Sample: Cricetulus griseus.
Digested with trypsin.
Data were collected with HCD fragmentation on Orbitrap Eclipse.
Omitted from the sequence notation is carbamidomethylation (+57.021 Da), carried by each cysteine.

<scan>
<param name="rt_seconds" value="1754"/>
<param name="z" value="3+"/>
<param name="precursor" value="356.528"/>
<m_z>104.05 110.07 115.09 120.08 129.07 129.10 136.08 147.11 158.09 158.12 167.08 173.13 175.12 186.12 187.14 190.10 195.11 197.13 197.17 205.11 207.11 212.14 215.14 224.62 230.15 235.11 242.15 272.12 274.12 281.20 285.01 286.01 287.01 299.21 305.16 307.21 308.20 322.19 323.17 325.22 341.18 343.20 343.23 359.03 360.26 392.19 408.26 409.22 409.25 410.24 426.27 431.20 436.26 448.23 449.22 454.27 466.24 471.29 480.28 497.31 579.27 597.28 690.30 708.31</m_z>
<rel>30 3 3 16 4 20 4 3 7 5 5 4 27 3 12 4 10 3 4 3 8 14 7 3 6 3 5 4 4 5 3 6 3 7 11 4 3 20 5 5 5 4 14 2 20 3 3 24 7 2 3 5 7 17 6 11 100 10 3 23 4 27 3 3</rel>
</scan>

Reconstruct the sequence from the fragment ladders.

Precursor m/z = 356.528, charge = 3+, neutral mass = 1066.562 Da.

y series, C-terminal residue first, counted from water plus a proton (19.018):
y1 175.12: +156.10 = R
y2 322.19: +147.07 = F
y3 409.22: +87.03 = S
y4 466.24: +57.02 = G
y5 597.28: +131.04 = M
Difference between MH+ and the last y ion: 470.29 = a gap, not read here

With a proton (1.007) as the starting point, the b ladder from the N-terminus reads:
b2 230.15: +229.14 = perhaps K + T (order unknown)
b3 343.23: +113.08 = L/I
b4 471.29: +128.06 = Q

The steps fix [gap 229.14]LQMGSFR, where a mass stands for residues that they leave open. Read L as L or I.

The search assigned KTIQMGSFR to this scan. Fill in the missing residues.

229.14 Da is KT, whose residues add up to 229.143.
Whole peptide: calculated 1066.559 Da, measured 1066.562.

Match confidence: 99%
Assignments:
mz,ion
175.12,y(1)
322.19,y(2)
409.22,y(3)
205.11,y(3)^2
466.24,y(4)
597.28,y(5)
230.15,b(2)
343.23,b(3)
471.29,b(4)
158.09,y(1)-NH3
305.16,y(2)-NH3
392.19,y(3)-NH3
448.23,y(4)-H2O
449.22,y(4)-NH3
224.62,y(4)-H2O^2
579.27,y(5)-H2O
708.31,y(6)-NH3
212.14,b(2)-H2O
325.22,b(3)-H2O
454.27,b(4)-NH3
187.14,int(TI-CO)
197.13,int(TI-H2O)
207.11,int(SF-CO)
215.14,int(TI)
235.11,int(SF)
242.15,int(IQ)
343.20,int(TIQ)
104.05,imm M
120.08,imm F